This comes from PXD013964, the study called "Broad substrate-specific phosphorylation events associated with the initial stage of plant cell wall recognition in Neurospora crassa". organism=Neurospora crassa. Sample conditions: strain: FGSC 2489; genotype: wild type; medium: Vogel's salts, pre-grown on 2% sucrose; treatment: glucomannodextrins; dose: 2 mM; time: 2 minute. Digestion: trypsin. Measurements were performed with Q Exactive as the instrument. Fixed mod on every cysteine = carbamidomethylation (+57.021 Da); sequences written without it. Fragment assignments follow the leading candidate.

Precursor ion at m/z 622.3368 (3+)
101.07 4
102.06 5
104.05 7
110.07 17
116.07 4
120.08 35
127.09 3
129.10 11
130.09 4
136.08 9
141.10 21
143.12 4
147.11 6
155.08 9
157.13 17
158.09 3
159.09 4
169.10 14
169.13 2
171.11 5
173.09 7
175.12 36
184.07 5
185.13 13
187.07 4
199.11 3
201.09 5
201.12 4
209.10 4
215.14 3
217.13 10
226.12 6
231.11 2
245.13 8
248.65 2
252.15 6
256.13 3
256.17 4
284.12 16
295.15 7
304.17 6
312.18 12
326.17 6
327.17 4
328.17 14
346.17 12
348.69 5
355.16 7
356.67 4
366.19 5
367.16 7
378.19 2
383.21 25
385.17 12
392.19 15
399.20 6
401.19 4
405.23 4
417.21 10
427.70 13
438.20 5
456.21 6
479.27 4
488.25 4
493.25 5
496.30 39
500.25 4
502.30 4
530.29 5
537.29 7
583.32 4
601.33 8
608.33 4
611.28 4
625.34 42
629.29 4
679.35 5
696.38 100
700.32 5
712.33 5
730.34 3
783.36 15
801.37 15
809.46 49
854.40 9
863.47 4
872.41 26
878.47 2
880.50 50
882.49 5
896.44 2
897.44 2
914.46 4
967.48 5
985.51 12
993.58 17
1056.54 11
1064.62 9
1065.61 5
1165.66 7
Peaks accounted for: imm(E) (102.06); imm(H) (110.07); imm(F) (120.08); int. PG-CO (127.09); a2 (141.10); int. PG (155.08); int. AL-CO (157.13); y1-NH3 (158.09); b2 (169.10); int. TP-CO (171.11); int. TA (173.09); y1 (175.12); int. AL (185.13); int. GE (187.07); int. TP (199.11); int. AE (201.09); int. AH (209.10); int. PF-CO (217.13); b3 (226.12); int. PF (245.13); y4²⁺ (248.65); int. ALA (256.17); int. PGE (284.12); y2-NH3 (295.15); y5-H2O²⁺ (304.17); y2 (312.18); a4 (327.17); int. TPF-H2O (328.17); int. TPF (346.17); y6²⁺ (348.69); b4 (355.16); y3-NH3 (366.19); y3 (383.21); int. PGET (385.17); y7²⁺ (405.23); int. PFTA (417.21); b5-H2O (438.20); b5 (456.21); y4-NH3 (479.27); y4 (496.30); int. PFTAL (530.29); int. PFTALA (601.33); y5 (625.34); int. PGETPF (629.29); y6-NH3 (679.35); y6 (696.38); b7 (700.32); b8-H2O (783.36); b8 (801.37); y7 (809.46); b9-H2O (854.40); y8-NH3 (863.47); b9 (872.41); y8 (880.50); b10-H2O (967.48); y9 (993.58); b11 (1056.54); y10 (1064.62); y11 (1165.66)
Putative peptide: APGETPFTALAIAELAHR (very high)
Modifications: none | Chemical formula: C84H133N23O25 | Calculated mass: 1863.9843 Da | Intensity explained: 80% | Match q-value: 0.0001 | Source protein: Succinate-semialdehyde dehydrogenase (NCU00936, V5IQD0) | Location: 224-241 | Organism: Neurospora crassa | Measured neutral mass: 1863.989 Da | Residues whose order the peaks leave open: A1-P2, P6-F7